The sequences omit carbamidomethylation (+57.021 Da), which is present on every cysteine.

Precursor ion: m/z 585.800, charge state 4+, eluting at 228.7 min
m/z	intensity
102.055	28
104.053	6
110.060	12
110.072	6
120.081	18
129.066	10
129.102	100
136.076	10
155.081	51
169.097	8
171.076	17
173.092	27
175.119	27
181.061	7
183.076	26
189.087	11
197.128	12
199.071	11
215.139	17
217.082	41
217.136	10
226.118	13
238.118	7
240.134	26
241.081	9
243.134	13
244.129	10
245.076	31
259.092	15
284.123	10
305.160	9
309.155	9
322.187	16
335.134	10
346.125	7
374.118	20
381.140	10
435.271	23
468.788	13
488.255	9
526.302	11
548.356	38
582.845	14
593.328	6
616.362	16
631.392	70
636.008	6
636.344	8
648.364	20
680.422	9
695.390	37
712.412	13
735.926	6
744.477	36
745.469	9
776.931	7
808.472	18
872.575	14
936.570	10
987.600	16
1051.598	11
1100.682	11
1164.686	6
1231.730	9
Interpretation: EATDEELEKMLDKIM(ox)IIFR
Reliability: confident
Modified residues: oxidation on M15
Formula: C102H170N24O34S2
Bond coverage: 12 of 18
Protein: Cullin-4B (CUL4B, Q13620)
Residues: 577-595
Neutral mass: 2339.171 Da
Stretches of unproven order: E1-L7
What each peak is: {"a1": 102.055, "imm. M": 104.053, "imm. F": 120.081, "a2": 173.092, "y1": 175.119, "b2-18": 183.076, "b3-18": 284.123, "y2-17": 305.160, "y2": 322.187, "internal TDE": 346.125, "internal DEE": 374.118, "y3": 435.271, "y7^2": 468.788, "internal KMLD": 488.255, "y8^2": 526.302, "y4": 548.356, "y9^2": 582.845, "y10-64^2": 616.362, "y5-64": 631.392, "y10^2": 648.364, "y5": 695.390, "y11^2": 712.412, "y6-64": 744.477, "y12^2": 776.931, "y6": 808.472, "y7-64": 872.575, "y7": 936.570, "y8-64": 987.600, "y8": 1051.598, "y9-64": 1100.682, "y9": 1164.686, "y10-64": 1231.730}

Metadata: Sampled organism(s): Homo sapiens. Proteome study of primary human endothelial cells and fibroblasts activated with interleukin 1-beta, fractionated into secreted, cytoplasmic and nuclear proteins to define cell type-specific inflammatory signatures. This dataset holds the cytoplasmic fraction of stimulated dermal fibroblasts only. The sample: material: primary fibroblasts; treatment: interleukin 1-beta; extract: cytoplasmic fraction; method: Q Exactive, data-dependent, label-free. Peptides were produced with trypsin as the protease. Precursor fragmentation: HCD.